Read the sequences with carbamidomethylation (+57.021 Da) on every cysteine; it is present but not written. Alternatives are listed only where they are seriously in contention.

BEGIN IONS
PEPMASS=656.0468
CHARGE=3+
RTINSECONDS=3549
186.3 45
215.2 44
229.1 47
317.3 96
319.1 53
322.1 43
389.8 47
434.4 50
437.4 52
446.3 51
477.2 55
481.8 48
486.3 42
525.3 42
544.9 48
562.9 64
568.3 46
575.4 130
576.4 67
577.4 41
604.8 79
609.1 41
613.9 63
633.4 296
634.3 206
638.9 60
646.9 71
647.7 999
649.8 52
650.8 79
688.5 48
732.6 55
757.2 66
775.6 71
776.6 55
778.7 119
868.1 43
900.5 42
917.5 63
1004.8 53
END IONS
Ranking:
#1 LRPNSPLLASGQVPVVYR: 99%
Mods: none; Formula: C89H148N26O24; Mass error: +1.3 ppm; Residues the ladder does not order: L1-S5, P6-L7, L8-A9, G11-Q12, P14-V15, V16-R18
Matched peaks:
317.3,y(5)(2+)
437.4,y(3)
568.3,b(5)
633.4,y(5)
647.7,b(6)-18
732.6,y(6)
778.7,b(7)
917.5,y(8)
1004.8,y(9)

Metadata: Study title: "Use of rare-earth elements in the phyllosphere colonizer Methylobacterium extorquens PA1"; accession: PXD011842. Organism: Methylorubrum extorquens PA1. enzyme=trypsin. Instrument and fragmentation method: Orbitrap Fusion, HCD. MS2 resolution: low (0.5 m/z tolerance).